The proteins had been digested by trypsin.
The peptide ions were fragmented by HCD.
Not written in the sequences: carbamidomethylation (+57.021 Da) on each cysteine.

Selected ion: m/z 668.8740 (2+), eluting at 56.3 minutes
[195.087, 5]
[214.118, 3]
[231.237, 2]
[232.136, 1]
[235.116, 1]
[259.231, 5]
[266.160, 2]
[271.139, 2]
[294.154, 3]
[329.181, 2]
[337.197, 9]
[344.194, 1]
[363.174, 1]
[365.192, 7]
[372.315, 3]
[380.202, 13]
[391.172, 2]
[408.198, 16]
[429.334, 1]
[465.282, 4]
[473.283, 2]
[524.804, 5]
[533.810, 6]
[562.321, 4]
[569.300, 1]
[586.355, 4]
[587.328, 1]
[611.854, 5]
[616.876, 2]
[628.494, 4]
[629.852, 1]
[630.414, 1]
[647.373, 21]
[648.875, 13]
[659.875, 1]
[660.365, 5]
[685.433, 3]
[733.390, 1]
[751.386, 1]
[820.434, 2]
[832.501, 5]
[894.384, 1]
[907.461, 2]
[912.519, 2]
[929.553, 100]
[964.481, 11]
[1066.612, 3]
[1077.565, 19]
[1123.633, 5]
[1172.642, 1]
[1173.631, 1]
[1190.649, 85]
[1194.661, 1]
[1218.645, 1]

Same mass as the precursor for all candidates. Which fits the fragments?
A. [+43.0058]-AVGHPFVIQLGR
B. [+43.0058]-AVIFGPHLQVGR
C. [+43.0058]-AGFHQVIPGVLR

Best fit: A
Compare the matched b and y ions: 15 for A, 5 for B and 1 for C.

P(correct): 0.99
Interpreted peaks:
232.136 y2
473.283 y4
685.433 y6
832.501 y7
929.553 y8
465.282 y8++
1066.612 y9
533.810 y9++
1123.633 y10
562.321 y10++
611.854 y11++
214.118 b2
271.139 b3
408.198 b4
751.386 b7
912.519 y8-NH3
380.202 a4
659.875 precursor-H2O++
660.365 precursor-NH3++
195.087 int(GH)
294.154 int(VGH)
344.194 int(PFV)